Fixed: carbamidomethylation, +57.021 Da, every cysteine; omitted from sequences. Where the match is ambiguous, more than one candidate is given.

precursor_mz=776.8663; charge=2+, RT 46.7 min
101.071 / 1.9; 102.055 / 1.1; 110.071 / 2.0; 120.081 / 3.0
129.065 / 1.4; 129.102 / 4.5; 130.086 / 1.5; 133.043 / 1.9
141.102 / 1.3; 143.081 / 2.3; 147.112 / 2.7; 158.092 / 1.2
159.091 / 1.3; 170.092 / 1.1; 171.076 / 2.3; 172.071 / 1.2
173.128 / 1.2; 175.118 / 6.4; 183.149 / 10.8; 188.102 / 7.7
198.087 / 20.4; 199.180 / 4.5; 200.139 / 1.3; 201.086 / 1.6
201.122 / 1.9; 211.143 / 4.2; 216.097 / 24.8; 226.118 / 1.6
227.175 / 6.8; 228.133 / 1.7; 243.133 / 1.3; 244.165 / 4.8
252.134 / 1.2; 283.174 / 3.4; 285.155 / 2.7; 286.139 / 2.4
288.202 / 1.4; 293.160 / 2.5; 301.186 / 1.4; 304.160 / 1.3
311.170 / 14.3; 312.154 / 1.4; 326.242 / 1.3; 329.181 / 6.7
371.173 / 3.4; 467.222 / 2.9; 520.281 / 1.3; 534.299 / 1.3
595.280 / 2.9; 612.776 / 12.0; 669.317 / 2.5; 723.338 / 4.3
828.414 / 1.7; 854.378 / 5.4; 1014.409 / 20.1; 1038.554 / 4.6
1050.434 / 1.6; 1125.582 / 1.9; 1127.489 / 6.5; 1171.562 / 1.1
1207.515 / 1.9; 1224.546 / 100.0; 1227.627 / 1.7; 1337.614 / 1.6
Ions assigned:
- 101.071: Q immonium
- 102.055: E immonium
- 133.043: C(cam) immonium
- 158.092: y1-NH3
- 175.118: y1
- 183.149: int. IP-CO
- 188.102: a2
- 198.087: b2-H2O
- 211.143: int. IP
- 216.097: b2
- 301.186: a3
- 304.160: y2
- 311.170: b3-H2O
- 312.154: b3-NH3
- 329.181: b3
- 371.173: int. PIC
- 467.222: y3
- 595.280: y4
- 612.776: y9²⁺
- 669.317: y10²⁺
- 723.338: y5
- 854.378: y6
- 1014.409: y7
- 1127.489: y8
- 1207.515: y9-NH3
- 1224.546: y9
Putative peptide: NTIPICMQQYER
Match confidence: confident
Alternatives: none
Calculated mass: 1551.7174 Da
Mass error: +0.4 ppm
Observed mass: 1551.718 Da

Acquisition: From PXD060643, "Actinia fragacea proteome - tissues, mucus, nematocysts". Sample organism: Actinia fragacea. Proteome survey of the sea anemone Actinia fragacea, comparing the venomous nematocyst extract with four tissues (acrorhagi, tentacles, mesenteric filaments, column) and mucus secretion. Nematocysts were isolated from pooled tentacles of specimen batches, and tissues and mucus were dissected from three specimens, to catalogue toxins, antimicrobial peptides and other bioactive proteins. Recorded for this sample: material: nematocysts; extract: SDT buffer protein extract, trypsin digest. Peptides were produced with trypsin as the protease. The data come from Q Exactive HF.